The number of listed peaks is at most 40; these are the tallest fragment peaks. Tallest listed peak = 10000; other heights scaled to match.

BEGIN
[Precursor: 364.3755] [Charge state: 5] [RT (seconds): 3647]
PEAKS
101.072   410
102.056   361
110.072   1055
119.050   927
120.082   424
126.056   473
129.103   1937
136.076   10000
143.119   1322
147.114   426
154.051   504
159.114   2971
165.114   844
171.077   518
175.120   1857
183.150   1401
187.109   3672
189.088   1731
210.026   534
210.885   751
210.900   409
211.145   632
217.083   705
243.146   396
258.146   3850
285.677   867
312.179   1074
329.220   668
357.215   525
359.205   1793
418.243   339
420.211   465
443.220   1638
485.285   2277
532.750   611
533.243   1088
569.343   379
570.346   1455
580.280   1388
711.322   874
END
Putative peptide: SVAVYSEQDKMHMHR [99%]
Calculated monoisotopic mass: 1816.8349 Da | Mass error: +3.4 ppm | Explained intensity: 65% | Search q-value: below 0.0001 | Protein match: Pyruvate carboxylase (Pcb, Q0E9E2) | Taxon: Drosophila melanogaster | Observed mass: 1816.841 Da
Matched peaks:
101.072 immonium Q
102.056 immonium E
110.072 immonium H
136.076 immonium Y
159.114 a2+
175.120 y1+
187.109 b2+
189.088 SE-CO internal
217.083 SE internal
258.146 b3+
312.179 y2+
329.220 a4+
357.215 b4+
420.211 y6++
443.220 y3+
532.750 y8-H2O++
533.243 y8-NH3++
580.280 y4+
711.322 y5+

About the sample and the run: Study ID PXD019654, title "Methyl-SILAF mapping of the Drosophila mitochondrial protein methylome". Organism: Drosophila melanogaster. Digestion protease: trypsin. The method of fragmentation was HCD.